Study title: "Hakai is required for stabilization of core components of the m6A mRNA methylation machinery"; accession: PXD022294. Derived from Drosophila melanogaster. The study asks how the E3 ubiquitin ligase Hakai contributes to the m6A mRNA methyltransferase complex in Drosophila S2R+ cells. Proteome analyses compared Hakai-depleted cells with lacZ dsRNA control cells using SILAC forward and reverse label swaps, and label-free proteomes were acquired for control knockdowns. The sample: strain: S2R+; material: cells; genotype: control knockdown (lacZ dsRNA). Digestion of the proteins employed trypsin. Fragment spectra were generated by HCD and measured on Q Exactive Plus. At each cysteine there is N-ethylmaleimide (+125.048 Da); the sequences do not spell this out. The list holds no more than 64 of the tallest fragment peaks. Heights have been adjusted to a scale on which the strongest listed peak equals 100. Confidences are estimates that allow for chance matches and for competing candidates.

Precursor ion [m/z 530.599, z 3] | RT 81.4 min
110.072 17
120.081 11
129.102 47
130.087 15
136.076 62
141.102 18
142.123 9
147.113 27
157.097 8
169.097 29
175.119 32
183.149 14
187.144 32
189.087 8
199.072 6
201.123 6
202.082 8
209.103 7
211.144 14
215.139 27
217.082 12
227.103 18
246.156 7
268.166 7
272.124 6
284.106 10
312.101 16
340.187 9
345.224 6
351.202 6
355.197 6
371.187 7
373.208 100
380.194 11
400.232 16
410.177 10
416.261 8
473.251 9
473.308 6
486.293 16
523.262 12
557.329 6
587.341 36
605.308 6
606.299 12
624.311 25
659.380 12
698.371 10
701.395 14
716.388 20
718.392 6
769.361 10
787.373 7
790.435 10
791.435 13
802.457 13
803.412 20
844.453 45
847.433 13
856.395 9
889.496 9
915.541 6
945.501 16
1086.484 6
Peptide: SNAHLTYSETLPEK 99%
Mods: none
Cleavages seen: 10 of 13
From protein: Sphingosine-1-phosphate lyase (Sply, Q9V7Y2)
Order taken from the database: S1-N2, A3-H4, P12-E13
Interpreted peaks:
110.072 17 immonium H
120.081 11 ?
129.102 47 y_1-H2O
130.087 15 y_1-NH3
136.076 62 immonium Y
141.102 18 ?
142.123 9 ?
147.113 27 y_1
157.097 8 ?
169.097 29 ?
175.119 32 ?
183.149 14 internal LP-CO
187.144 32 internal LT-CO
189.087 8 internal SE-CO
199.072 6 internal SE-H2O
201.123 6 ?
202.082 8 b_2
209.103 7 internal AH
211.144 14 internal LP
215.139 27 internal LT
217.082 12 internal SE
227.103 18 internal PE
246.156 7 ?
268.166 7 ?
272.124 6 ?
284.106 10 ?
312.101 16 ?
340.187 9 internal LPE
345.224 6 ?
351.202 6 ?
355.197 6 y_3-H2O
371.187 7 ?
373.208 100 y_3
380.194 11 ?
400.232 16 ?
410.177 10 b_4
416.261 8 ?
473.251 9 ?
473.308 6 ?
486.293 16 y_4
523.262 12 b_5
557.329 6 ?
587.341 36 y_5
605.308 6 ?
606.299 12 b_6-H2O
624.311 25 b_6
659.380 12 ?
698.371 10 y_6-H2O
701.395 14 ?
716.388 20 y_6
718.392 6 ?
769.361 10 b_7-H2O
787.373 7 b_7
790.435 10 ?
791.435 13 ?
802.457 13 ?
803.412 20 y_7
844.453 45 ?
847.433 13 ?
856.395 9 b_8-H2O
889.496 9 ?
915.541 6 ?
945.501 16 ?
1086.484 6 b_10-H2O